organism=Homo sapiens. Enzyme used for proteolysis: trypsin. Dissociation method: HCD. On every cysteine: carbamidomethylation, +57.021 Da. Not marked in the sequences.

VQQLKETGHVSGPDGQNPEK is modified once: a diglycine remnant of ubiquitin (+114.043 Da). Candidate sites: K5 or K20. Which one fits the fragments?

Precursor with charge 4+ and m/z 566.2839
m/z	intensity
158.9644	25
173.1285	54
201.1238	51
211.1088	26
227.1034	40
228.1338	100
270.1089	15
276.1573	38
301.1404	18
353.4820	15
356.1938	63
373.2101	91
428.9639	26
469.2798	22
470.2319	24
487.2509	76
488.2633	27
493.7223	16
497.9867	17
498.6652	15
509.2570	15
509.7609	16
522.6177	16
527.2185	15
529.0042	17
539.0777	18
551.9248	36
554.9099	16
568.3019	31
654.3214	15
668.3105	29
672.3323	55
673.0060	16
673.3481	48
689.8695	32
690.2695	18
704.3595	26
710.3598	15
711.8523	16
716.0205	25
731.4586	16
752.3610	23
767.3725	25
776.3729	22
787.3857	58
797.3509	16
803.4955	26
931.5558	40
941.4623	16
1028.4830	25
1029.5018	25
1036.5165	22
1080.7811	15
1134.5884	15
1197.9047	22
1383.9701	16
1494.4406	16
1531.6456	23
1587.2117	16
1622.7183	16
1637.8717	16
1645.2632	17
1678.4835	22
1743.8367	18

Agreement with y2 at 276.1573, y3 at 373.2101 and y7 at 787.3857 is found for K5 but not for K20. The modified residue is K5: VQQLK(+114.04)ETGHVSGPDGQNPEK.

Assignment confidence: 0.99
Ions assigned:
211.1088 b2-NH3
227.1034 PE internal
228.1338 b2
270.1089 GPD internal
276.1573 y2
356.1938 b3
373.2101 y3
469.2798 b4
470.2319 y4-NH3
487.2509 y4
568.3019 b9^2
654.3214 y6-H2O
672.3323 y6
689.8695 b12^2
711.8523 y14^2
767.3725 y15-H2O^2
776.3729 y15^2
787.3857 y7
941.4623 y9
1028.4830 y10
1029.5018 y10 M+1